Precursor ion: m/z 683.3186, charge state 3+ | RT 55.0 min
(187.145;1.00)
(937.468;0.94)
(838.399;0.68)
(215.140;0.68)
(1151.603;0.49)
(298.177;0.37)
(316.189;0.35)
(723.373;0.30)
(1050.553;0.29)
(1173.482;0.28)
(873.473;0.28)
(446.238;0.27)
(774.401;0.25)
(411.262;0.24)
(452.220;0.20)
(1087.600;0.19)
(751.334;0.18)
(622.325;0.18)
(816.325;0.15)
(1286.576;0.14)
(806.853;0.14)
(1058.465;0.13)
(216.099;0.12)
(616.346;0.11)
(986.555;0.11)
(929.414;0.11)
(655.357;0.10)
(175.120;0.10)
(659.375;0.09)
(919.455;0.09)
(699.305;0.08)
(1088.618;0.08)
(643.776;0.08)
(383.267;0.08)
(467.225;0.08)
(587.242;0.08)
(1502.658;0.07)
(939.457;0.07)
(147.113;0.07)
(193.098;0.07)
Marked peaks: 1173.482 [y9]; 751.334 [y12(2+)]; 816.325 [y6]; 1286.576 [y10]; 806.853 [y13-NH3(2+)]; 1058.465 [y8]; 929.414 [y7]; 175.120 [y1]; 699.305 [y11-NH3(2+)]; 643.776 [y10(2+)]; 467.225 [y3]; 587.242 [y9(2+)]
Leading candidate: LGFTQSQIDEID(-18.01)HDYER
Confidence in the match: 0.45
Other contenders: LGFTQSQIDEIDHD(-18.01)YER - 0.45
The site of the modification is ambiguous.
Neutral mass: 2046.934 Da

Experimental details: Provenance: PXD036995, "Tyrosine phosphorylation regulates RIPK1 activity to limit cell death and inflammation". Species sampled: Homo sapiens. Experimental condition: strain: HEK293T; material: cells; genotype: overexpression of Flag-tagged human RIPK1; treatment: anti-Flag pull-down of Flag-RIPK1; extract: anti-Flag immunoprecipitate, in-gel tryptic digest. Protease: trypsin. The instrument in this experiment was Orbitrap Fusion; ions were fragmented by HCD.